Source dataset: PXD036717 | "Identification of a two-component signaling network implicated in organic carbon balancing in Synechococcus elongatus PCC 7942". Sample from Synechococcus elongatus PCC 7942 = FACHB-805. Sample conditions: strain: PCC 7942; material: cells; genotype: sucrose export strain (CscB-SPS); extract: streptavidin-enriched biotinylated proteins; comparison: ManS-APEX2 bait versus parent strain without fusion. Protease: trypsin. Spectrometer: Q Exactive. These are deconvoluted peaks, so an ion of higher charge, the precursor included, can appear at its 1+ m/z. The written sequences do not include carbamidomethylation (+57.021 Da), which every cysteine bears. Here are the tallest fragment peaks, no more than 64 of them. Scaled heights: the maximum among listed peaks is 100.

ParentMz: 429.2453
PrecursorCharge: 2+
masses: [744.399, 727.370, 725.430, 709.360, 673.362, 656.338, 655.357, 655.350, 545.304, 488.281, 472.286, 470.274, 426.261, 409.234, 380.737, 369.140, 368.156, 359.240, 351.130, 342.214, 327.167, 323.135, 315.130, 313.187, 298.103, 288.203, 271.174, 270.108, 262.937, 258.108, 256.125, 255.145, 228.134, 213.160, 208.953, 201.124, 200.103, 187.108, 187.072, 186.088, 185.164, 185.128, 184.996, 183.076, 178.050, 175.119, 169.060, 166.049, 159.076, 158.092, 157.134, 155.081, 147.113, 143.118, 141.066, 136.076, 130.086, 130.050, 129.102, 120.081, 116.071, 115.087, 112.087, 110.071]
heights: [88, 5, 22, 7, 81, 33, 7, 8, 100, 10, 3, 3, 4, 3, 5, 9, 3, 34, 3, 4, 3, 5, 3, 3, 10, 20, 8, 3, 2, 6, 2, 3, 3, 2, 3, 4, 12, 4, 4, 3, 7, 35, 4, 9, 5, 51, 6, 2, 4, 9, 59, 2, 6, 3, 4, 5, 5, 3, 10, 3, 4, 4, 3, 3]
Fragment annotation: y1 (175.12), y2 (288.20), y3 (359.24), y4 (488.28), y5 (545.30), y6 (673.36), y7 (744.40), b2 (185.13), b3 (313.19), y1-NH3 (158.09), y2-NH3 (271.17), y3-NH3 (342.21), y4-H2O (470.27), y6-H2O (655.35), y6-NH3 (656.34), y7-NH3 (727.37), a2 (157.13), int GE-CO (159.08), int GE-H2O (169.06), int QG (186.09), int GE (187.07), int AQ (200.10), int GEA (258.11), int QGE (315.13), immonium R-NH3 (112.09)
Top candidate: IAQGEALR (almost certain, 99%)
Mass error: -0.7 ppm | Share of listed intensity explained: 76% | Backbone bonds with an ion: 7 of 7 | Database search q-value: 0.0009 | Residues the ladder does not order: none